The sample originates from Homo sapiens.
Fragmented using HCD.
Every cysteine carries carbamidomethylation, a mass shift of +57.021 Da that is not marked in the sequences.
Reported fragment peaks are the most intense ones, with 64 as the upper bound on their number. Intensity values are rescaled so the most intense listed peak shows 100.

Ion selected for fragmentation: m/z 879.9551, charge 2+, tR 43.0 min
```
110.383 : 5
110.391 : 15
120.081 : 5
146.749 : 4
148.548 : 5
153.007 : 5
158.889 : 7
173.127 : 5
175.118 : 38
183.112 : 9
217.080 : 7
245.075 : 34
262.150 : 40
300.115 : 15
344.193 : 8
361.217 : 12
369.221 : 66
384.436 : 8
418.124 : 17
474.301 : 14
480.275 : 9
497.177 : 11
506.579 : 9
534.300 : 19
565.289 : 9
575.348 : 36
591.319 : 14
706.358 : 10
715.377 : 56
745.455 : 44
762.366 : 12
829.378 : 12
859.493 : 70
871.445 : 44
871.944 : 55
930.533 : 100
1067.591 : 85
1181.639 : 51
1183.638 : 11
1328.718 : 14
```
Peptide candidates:
- ISETFNHANGLTLVSR (prob. 0.99)
Chemical formula: C76H123N23O25; Calculated monoisotopic mass: 1757.9060 Da; Mass error: -5.9 ppm; Intensity explained: 73%; Measured neutral mass: 1757.896 Da; Residues whose order the peaks leave open: I1-E3, T4-F5, G10-L11
Fragment assignments:
930.533: y9+
1067.591: y10+
859.493: y8+
715.377: y13++
871.944: prec-NH3++ 13C
1181.639: y11+
871.445: prec-NH3++
745.455: y7+
262.150: y2+
175.118: y1+
575.348: y5+
534.300: y10++
474.301: y4+
591.319: y11++
361.217: y3+
829.378: b7+
183.112: b2-H2O+
344.193: y3-NH3+
217.080: int SE
173.127: a2+
120.081: immonium F